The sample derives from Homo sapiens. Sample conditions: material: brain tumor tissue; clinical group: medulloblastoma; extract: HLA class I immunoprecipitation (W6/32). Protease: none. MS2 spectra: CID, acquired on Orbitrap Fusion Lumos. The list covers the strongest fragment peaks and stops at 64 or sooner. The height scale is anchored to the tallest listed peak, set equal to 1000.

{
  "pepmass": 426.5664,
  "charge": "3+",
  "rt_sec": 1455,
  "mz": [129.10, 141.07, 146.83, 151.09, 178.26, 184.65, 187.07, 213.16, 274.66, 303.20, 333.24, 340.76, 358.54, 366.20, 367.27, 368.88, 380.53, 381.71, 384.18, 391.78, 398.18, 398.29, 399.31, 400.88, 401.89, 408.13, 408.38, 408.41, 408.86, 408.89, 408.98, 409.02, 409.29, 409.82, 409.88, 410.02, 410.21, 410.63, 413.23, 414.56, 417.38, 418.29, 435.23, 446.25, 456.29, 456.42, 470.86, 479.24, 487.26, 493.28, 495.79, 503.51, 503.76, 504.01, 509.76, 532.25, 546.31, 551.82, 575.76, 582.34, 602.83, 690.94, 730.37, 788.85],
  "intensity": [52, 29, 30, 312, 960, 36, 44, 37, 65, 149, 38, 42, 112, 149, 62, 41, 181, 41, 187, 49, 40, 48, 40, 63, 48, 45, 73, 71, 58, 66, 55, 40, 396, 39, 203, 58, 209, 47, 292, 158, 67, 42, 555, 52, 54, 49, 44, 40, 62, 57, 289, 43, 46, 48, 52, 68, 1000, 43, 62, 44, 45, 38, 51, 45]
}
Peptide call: GETGKEKLPRY 0.90
PTMs: none
Monoisotopic mass: 1276.6776 Da
Explained intensity: 30%
Bonds covered: 4 of 10
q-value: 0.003
Protein's organism: Homo sapiens
Observed mass: 1276.677 Da
Order not shown by the fragments: G1-E2, G4-K7, P9-Y11
Ion assignments: 435.23 y3 +PRY | 274.66 y4++ +L | 495.79 y8++ | 546.31 y9++ +T | 187.07 b2 +GE | 730.37 b7 | 413.23 b8-H2O++